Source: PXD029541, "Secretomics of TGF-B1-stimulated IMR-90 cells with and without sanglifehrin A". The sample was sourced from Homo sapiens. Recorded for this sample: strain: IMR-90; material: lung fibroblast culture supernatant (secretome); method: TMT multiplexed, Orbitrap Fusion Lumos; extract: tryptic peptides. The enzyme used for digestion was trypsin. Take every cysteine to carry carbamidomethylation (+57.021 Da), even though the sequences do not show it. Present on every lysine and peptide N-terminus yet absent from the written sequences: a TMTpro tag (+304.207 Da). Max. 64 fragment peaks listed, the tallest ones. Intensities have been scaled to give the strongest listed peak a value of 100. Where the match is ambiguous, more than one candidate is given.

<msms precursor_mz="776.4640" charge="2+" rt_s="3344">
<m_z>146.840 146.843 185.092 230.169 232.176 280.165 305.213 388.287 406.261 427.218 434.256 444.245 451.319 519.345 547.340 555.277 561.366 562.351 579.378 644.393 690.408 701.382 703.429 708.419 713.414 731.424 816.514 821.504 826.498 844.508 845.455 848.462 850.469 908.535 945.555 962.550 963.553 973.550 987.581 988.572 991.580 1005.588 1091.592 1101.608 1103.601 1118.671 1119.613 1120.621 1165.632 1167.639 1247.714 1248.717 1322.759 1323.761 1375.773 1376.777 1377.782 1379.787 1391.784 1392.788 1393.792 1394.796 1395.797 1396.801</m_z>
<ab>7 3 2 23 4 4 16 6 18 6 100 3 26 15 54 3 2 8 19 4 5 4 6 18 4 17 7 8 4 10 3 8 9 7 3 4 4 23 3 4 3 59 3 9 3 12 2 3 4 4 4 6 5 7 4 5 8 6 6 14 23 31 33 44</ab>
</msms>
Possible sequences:
1. ELPSLEQK, probability 99%
Theoretical neutral mass: 1550.9165 Da
Explained intensity: 61%
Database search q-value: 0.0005
From protein: Collagen alpha-3(VI) chain (COL6A3, P12111)
Residues: 1396-1403
Taxon: Homo sapiens
What each peak is:
PS internal	185.092
tag ion	305.213
a(1)	406.261
PSLE internal	427.218
b(1)	434.256
y(1)	451.319
a(2)	519.345
b(2)	547.340
PSLEQ internal	555.277
y(2)-H2O	561.366
y(2)-NH3	562.351
y(2)	579.378
b(3)	644.393
y(3)-H2O	690.408
a(4)	703.429
y(3)	708.419
b(4)-H2O	713.414
b(4)	731.424
a(5)	816.514
y(4)	821.504
b(5)-H2O	826.498
b(5)	844.508
y(5)	908.535
a(6)	945.555
b(6)	973.550
y(6)-H2O	987.581
y(6)	1005.588
b(7)	1101.608
y(7)	1118.671